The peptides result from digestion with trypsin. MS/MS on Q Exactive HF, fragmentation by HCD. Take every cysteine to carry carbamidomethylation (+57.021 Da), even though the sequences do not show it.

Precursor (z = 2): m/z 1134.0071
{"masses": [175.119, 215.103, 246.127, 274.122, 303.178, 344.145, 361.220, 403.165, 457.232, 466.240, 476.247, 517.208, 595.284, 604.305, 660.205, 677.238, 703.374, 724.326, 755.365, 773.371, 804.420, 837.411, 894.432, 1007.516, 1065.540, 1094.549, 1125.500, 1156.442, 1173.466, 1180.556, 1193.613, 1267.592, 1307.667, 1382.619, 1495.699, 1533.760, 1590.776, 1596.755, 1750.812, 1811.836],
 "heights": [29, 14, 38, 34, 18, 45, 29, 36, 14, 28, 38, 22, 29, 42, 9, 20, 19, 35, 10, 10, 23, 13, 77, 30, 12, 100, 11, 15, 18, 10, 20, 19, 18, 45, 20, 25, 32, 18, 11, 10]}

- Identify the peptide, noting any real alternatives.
  CLENCGPENVSLGLEEYQR
How sure: very strong, 99%
Other contenders: none in contention

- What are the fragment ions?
  175.119 = y1+, 246.127 = a2+, 274.122 = b2+, 303.178 = y2+, 403.165 = b3+, 466.240 = y3+, 517.208 = b4+, 595.284 = y4+, 677.238 = b5+, 724.326 = y5+, 837.411 = y6+, 894.432 = y7+, 1007.516 = y8+, 1094.549 = y9+, 1125.500 = precursor-NH3++, 1156.442 = b10-NH3+, 1173.466 = b10+, 1193.613 = y10+, 1307.667 = y11+, 1533.760 = y13+, 1590.776 = y14+, 1750.812 = y15+

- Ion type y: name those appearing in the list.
  y1, y2, y3, y4, y5, y6, y7, y8, y9, y10, y11, y13, y14 and y15.

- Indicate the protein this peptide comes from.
  At5g11330 (At5g11330, Q9LFM4), residues 341 to 359.

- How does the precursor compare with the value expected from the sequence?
  The error is +0.1 ppm relative to the theoretical m/z of 1134.0070.

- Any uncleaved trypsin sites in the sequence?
  None present.